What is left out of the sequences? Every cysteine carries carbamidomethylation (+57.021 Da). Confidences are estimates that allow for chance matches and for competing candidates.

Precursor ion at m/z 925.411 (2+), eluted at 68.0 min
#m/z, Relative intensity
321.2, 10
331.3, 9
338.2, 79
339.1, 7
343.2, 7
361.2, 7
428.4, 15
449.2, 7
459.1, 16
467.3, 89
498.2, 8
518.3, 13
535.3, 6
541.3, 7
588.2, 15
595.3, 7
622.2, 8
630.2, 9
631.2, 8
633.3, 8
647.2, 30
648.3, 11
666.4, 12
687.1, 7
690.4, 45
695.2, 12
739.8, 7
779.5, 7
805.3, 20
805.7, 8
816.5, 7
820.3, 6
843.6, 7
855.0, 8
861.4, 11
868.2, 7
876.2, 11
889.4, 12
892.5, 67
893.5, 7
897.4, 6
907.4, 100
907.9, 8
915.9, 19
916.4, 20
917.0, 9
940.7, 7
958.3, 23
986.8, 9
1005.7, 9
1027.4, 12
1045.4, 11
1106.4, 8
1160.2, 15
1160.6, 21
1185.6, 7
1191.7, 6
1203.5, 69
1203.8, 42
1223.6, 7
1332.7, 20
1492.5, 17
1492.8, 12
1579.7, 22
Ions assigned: y3 (331.3), b5 (518.3), b6-NH3 (630.2), b6 (647.2), b6 13C (648.3), y6 (690.4), y7 (805.3), y8 (892.5), y8 13C (893.5), precursor-H2O++ (916.4), b9 (958.3), y9 (1005.7), b10-H2O (1027.4), b10 (1045.4), y10 (1106.4), b11 (1160.6), y11-H2O (1185.6), y11 (1203.5), y12 (1332.7), y13 (1492.5), y14 (1579.7)
Call: AQASCEPTISDPDFSPK
Estimated confidence: very high
PTMs: only the fixed ones
Molecular formula: C78H120N20O30S
Theoretical neutral mass: 1848.8200 Da
Explained intensity: 40%
Bond coverage: 10 of 16
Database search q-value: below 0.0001
Protein: Glycoside hydrolase family 2 catalytic domain-containing protein (AB1Y20_004957, A0AB34J2T1)
Species: Prymnesium parvum
Neutral mass: 1848.807 Da
Stretches of unproven order: A1-A3, P12-F14, S15-K17

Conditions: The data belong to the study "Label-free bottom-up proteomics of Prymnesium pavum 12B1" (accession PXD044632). Sample origin: Prymnesium parvum. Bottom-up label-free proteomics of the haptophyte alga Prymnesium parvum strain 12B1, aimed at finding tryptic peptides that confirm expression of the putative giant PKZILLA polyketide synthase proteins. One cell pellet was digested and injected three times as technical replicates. Sample details: strain: 12B1; material: lyophilized cell pellet; extract: tryptic peptides (urea/SDS lysate). The digest was prepared with trypsin. MS instrument: Orbitrap Fusion | fragmentation: CID. Fragment m/z values are accurate only to about 0.5.